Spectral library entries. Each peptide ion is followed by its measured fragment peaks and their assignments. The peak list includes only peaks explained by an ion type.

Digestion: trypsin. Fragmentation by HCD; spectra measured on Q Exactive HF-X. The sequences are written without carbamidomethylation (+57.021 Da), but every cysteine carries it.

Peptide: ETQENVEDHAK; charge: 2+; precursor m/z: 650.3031
- (101.073 59) Imm-Q
- (102.057 15) a1
- (110.073 14) Imm-H
- (129.104 14) y1-H2O
- (147.114 26) y1
- (203.105 20) a2
- (209.107 16) int(HA)
- (212.104 14) int(TQ-H2O)
- (213.090 55) b2-H2O
- (218.154 34) y2
- (230.117 35) int(TQ)
- (231.101 24) b2
- (258.112 37) int(QE)
- (341.150 52) b3-H2O
- (355.212 57) y3
- (470.249 28) y4
- (526.247 30) y9-H2O 2+
- (526.745 63) y9-NH3 2+
- (581.276 28) y5-H2O
- (599.287 91) y5
- (641.293 50) p-H2O 2+
- (680.343 14) y6-H2O
- (683.301 16) b6-H2O
- (698.361 58) y6
- (812.404 100) y7
- (923.424 30) y8-H2O
- (941.444 90) y8
- (1069.494 31) y9
ID confidence: 0.99

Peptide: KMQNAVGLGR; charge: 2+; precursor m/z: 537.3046
- (175.121 43) y1
- (215.117 100) y2-NH3
- (260.146 15) b2
- (402.253 42) y4
- (501.321 34) y5
- (528.795 35) p-NH3 2+
- (572.359 29) y6
- (686.404 52) y7
- (797.439 21) y8-NH3
- (814.464 87) y8
- (945.505 79) y9
ID confidence: 0.99

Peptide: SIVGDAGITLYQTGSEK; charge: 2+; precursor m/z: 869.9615
- (129.104 10) y1-H2O
- (136.077 8) Imm-Y
- (147.115 10) y1
- (157.099 6) int(VG)
- (173.131 86) a2
- (201.126 93) b2
- (215.142 6) int(IT)
- (244.097 6) int(GDA)
- (272.128 26) int(VGD)
- (277.161 5) int(LY)
- (282.185 6) b3-H2O
- (300.195 15) b3
- (301.119 8) int(GDAG)
- (343.165 7) int(VGDA)
- (363.192 5) y3
- (420.214 14) y4
- (454.234 10) b5-H2O
- (472.244 10) b5
- (521.264 30) y5
- (525.275 11) b6-H2O
- (582.296 13) b7-H2O
- (600.307 9) b7
- (632.295 9) y6-NH3
- (649.323 19) y6
- (796.428 5) b9-H2O
- (812.389 43) y7
- (925.477 28) y8
- (1008.506 7) y9-H2O
- (1026.524 100) y9
- (1139.610 20) y10
- (1196.632 61) y11
- (1267.668 24) y12
- (1382.695 10) y13
- (1439.720 41) y14
- (1538.799 14) y15
ID confidence: 0.99